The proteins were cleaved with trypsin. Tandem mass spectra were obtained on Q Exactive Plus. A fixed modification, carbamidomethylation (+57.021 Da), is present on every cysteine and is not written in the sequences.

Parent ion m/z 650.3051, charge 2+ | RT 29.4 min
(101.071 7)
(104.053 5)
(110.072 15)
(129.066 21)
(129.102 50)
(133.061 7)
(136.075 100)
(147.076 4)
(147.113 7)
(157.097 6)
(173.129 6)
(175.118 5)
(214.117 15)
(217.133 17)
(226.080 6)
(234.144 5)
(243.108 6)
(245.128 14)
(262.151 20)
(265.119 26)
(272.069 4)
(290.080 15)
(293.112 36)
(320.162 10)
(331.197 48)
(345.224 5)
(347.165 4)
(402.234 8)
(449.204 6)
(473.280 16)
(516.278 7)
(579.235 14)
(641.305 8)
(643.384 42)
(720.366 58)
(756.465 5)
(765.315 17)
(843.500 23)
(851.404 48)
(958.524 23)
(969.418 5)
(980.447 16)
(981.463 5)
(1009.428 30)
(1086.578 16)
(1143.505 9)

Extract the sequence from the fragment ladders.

Precursor record: m/z 650.3051 | charge 2+ | neutral mass 1298.596 Da.

Stepping through the y ions from the C-terminus, beginning from water plus a proton (19.018):
y1 147.113: +128.095 = K
y2 234.144: +87.031 = S
y3 331.197: +97.053 = P
y4 402.234: +71.037 = A
y5 516.278: +114.044 = N
y7 720.366: +204.088 = maybe F + G; order not shown
y8 851.404: +131.038 = M
y9 980.447: +129.043 = E
y10 1143.505: +163.058 = Y
Going from the last y ion to the whole peptide (MH+): 156.10 = maybe R, or G + V; order not shown

Here is the b series, read from the N-terminus and starting from a proton (1.007):
b(n) 157.097: +156.090 = maybe R, or G + V; order not shown
b(n) 320.162: +163.065 = Y
b(n) 449.204: +129.042 = E
b(n) 969.418: +520.214 = a gap, not read here
Delta (MH+ - H2O - last b): 312.17 = a gap, not read here

Sequence with mass gaps: <156.090>YEM<204.088>NAPSK.

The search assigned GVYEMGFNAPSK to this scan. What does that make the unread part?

Gap 156.090 -> GV (156.090)
Gap 204.088 -> GF (204.090)
Total: 1298.597 Da calculated, 1298.596 Da from the precursor.

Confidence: 0.99
Assignments: y1 147.113, y2 234.144, y3 331.197, y4 402.234, y5 516.278, y7 720.366, y8 851.404, y9 980.447, y10 1143.505, b2 157.097, b3 320.162, b4 449.204, b9 969.418, a2 129.102, parent-H2O²⁺ 641.305, int(YE-CO) 265.119, int(YE) 293.112, immonium M 104.053, immonium Y 136.075
Another precursor seems to contribute: VNQDSLGIQGLR, charge 2, m/z 650.35; its peaks: y1 175.118, b2 214.117, y3 345.224, y4 473.280, y6 643.384, y8 843.500, y9 958.524